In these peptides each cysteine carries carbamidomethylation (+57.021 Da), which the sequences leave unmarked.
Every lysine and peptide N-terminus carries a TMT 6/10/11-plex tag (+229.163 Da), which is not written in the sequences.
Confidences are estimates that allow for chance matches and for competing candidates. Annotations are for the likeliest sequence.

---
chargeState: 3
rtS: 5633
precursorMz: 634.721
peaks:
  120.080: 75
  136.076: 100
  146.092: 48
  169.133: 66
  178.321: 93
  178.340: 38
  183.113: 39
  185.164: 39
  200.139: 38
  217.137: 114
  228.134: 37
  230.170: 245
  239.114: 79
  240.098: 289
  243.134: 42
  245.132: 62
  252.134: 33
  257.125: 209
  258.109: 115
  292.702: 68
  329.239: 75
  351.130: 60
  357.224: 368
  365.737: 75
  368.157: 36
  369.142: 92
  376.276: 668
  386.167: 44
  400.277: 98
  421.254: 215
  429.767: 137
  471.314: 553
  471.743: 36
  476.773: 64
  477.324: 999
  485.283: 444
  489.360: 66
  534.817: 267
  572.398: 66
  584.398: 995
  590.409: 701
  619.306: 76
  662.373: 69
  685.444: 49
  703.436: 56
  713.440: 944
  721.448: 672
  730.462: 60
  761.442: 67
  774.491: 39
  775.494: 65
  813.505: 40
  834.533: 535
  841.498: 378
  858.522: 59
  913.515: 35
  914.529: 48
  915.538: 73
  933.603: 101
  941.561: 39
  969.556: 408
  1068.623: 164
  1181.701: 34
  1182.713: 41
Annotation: [(376.276, "y1"), (477.324, "y2"), (590.409, "y3"), (721.448, "y4"), (834.533, "y5"), (933.603, "y6"), (329.239, "b1"), (400.277, "b2"), (471.314, "b3"), (584.398, "b4"), (713.440, "b5"), (841.498, "b6"), (969.556, "b7"), (1068.623, "b8"), (1181.701, "b9"), (572.398, "y3-H2O"), (703.436, "y4-H2O"), (685.444, "a5"), (813.505, "a6"), (941.561, "a7"), (200.139, "internal QV-CO"), (217.137, "internal LM-CO"), (228.134, "internal QV"), (240.098, "internal EQ-H2O"), (243.134, "internal LE"), (245.132, "internal LM"), (257.125, "internal QQ"), (258.109, "internal EQ"), (368.157, "internal EQQ-H2O"), (386.167, "internal EQQ"), (230.170, "tag ion"), (1182.713, "b9 isotope")]
Plausible peptides:
  VAALEQQVLMLTK (almost certain)
Mods: only the fixed ones; Formula: C80[13C]8H154N18[15N]2O23S; Bond coverage: 12 of 12; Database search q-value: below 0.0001; Source protein: TBC1 domain family member 2A (TBC1D2, Q9BYX2); Protein's organism: Homo sapiens

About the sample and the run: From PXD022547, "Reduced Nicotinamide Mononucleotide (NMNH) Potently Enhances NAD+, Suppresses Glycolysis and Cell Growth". Source organism: Homo sapiens. Protein digestion was performed with trypsin. The fragmentation method was HCD, and the measurements were made on Orbitrap Fusion Lumos.